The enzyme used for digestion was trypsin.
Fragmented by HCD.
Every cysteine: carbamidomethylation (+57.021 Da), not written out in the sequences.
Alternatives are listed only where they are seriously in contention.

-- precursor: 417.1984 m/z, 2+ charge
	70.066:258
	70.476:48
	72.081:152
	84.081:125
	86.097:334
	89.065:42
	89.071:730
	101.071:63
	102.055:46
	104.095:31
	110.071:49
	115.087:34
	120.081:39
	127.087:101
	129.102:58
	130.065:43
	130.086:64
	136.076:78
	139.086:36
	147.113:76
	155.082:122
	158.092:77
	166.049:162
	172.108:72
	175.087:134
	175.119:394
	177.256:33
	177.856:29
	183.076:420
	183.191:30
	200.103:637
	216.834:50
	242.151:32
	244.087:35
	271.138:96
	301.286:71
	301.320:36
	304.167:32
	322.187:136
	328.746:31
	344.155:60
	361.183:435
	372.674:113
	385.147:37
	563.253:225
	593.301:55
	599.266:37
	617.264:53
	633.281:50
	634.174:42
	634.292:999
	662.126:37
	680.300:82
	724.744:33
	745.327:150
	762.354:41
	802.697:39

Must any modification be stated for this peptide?
Yes. To be listed: oxidation on W4.

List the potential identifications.
AQAW[Oxidation]GER
Confidence in the match: fairly confident

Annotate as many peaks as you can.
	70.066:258 ?
	70.476:48 ?
	72.081:152 ?
	84.081:125 ?
	86.097:334 ?
	89.065:42 ?
	89.071:730 ?
	101.071:63 imm Q
	102.055:46 imm E
	104.095:31 ?
	110.071:49 ?
	115.087:34 ?
	120.081:39 ?
	127.087:101 ?
	129.102:58 ?
	130.065:43 ?
	130.086:64 ?
	136.076:78 ?
	139.086:36 ?
	147.113:76 ?
	155.082:122 ?
	158.092:77 y1-NH3
	166.049:162 ?
	172.108:72 a2
	175.087:134 ?
	175.119:394 y1
	177.256:33 ?
	177.856:29 ?
	183.076:420 b2-NH3
	183.191:30 ?
	200.103:637 b2
	216.834:50 ?
	242.151:32 ?
	244.087:35 ?
	271.138:96 b3
	301.286:71 ?
	301.320:36 ?
	304.167:32 ?
	322.187:136 ?
	328.746:31 ?
	344.155:60 y3-NH3
	361.183:435 y3
	372.674:113 y6-H2O²⁺
	385.147:37 ?
	563.253:225 y4
	593.301:55 ?
	599.266:37 ?
	617.264:53 y5-NH3
	633.281:50 ?
	634.174:42 ?
	634.292:999 y5
	662.126:37 ?
	680.300:82 ?
	724.744:33 ?
	745.327:150 y6-NH3
	762.354:41 y6
	802.697:39 ?